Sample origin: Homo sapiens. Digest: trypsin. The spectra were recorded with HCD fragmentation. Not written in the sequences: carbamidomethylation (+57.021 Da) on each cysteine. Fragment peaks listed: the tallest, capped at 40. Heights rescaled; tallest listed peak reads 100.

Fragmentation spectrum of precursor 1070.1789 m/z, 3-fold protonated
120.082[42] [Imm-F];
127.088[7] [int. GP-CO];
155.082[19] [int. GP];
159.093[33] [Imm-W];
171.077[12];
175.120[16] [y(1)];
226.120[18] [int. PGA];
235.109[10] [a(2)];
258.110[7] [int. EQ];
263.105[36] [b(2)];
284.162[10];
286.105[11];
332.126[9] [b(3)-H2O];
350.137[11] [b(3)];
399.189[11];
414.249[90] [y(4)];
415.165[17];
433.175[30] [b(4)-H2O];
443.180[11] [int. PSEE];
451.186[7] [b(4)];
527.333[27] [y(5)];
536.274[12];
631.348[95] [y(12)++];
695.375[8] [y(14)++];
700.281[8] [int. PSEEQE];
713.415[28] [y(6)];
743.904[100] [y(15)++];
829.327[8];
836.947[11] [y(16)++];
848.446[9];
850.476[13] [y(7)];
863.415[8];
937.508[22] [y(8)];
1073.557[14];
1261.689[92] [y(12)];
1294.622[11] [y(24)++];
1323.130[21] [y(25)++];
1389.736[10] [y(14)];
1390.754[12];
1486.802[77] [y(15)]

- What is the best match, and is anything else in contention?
  #1 FN[+0.9840]STLGPSEEQEESWPGAPGGLSHWLPAAR (confidence 0.99)

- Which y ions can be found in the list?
  y1, y4, y5, y6, y7, y8, y12, y14, y15, y16, y24 and y25.

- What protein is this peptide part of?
  EMILIN-1 (EMILIN1, Q9Y6C2), residues 414 to 443.